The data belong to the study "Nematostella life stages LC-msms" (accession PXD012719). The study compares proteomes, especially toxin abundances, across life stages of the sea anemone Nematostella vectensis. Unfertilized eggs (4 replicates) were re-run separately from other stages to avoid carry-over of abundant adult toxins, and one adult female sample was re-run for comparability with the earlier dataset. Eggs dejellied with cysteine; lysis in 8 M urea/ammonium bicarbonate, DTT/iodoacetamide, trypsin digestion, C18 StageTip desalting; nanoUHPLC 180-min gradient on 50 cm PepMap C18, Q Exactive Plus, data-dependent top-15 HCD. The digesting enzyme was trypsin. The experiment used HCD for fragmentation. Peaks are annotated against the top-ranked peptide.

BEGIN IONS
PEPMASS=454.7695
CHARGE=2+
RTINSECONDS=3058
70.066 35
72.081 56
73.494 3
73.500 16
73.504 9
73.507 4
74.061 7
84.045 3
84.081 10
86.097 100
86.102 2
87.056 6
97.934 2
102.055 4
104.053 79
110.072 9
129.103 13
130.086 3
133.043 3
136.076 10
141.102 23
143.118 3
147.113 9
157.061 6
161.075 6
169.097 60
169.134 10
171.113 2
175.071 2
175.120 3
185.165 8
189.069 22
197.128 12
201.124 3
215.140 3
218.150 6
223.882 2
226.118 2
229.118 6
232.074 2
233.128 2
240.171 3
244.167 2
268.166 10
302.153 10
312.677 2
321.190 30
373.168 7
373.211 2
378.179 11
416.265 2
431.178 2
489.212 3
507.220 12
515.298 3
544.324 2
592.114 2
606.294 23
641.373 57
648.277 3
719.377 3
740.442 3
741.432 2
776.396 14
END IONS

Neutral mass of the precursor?
Take the m/z, subtract 1.00728, multiply what remains by 2, and you get 907.524 Da.

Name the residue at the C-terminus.
Arginine (R).

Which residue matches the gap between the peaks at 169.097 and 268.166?
Observed difference: 99.069. Matching residue: valine (V). Residue mass: 99.068.

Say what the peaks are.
[(175.120, "y1 +R"), (416.265, "y3 +IQ"), (544.324, "y4 +Q"), (641.373, "y5 +P"), (321.190, "y5^2"), (740.442, "y6 +V"), (169.097, "b2 +AP"), (268.166, "b3 +V"), (312.677, "y5-17^2"), (141.102, "a2"), (240.171, "a3"), (169.134, "internal PV-28"), (197.128, "internal PV"), (226.118, "internal PQ"), (70.066, "imm P"), (72.081, "imm V"), (84.045, "imm Q-17"), (86.097, "imm L/I")]

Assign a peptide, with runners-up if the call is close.
APVPQIQR (0.95)

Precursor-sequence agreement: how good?
Calculated m/z: 454.7693; error: +0.5 ppm.